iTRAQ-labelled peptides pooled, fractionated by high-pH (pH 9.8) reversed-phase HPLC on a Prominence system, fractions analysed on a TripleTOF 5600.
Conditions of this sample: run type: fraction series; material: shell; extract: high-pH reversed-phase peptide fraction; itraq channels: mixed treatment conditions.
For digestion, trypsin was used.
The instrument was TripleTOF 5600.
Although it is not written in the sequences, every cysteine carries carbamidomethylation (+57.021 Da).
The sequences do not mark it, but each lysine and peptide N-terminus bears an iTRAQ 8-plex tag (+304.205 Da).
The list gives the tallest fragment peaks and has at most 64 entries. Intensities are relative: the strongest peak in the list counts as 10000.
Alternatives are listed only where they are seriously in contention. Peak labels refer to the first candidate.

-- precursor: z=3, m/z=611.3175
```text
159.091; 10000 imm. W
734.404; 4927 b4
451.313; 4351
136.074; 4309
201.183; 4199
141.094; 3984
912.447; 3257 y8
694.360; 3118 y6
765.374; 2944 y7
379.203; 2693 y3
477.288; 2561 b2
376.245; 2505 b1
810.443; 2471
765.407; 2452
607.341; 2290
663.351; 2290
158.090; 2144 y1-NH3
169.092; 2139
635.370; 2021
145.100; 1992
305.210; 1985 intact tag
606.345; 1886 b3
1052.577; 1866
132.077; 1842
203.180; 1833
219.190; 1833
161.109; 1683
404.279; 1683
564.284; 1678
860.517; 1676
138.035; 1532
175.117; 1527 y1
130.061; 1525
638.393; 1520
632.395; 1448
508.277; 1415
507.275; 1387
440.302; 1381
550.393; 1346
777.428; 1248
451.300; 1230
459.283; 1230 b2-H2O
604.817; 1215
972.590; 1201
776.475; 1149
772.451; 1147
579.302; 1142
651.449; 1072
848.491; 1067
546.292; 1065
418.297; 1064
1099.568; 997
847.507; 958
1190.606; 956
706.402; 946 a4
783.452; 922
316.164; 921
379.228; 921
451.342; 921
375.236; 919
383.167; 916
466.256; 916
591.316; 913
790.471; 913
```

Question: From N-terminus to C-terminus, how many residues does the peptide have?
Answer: Number of residues: 13.

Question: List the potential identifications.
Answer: ATEQWFASVEGFR (confidence 0.99)

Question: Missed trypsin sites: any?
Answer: Zero missed sites.

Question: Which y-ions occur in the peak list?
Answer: y1, y3, y6, y7 and y8.

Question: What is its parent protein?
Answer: isoleucine--tRNA ligase (Ahy_B09g095869, A0A444XGX6), residues 565 to 577 (other genes whose proteins hold it: 1).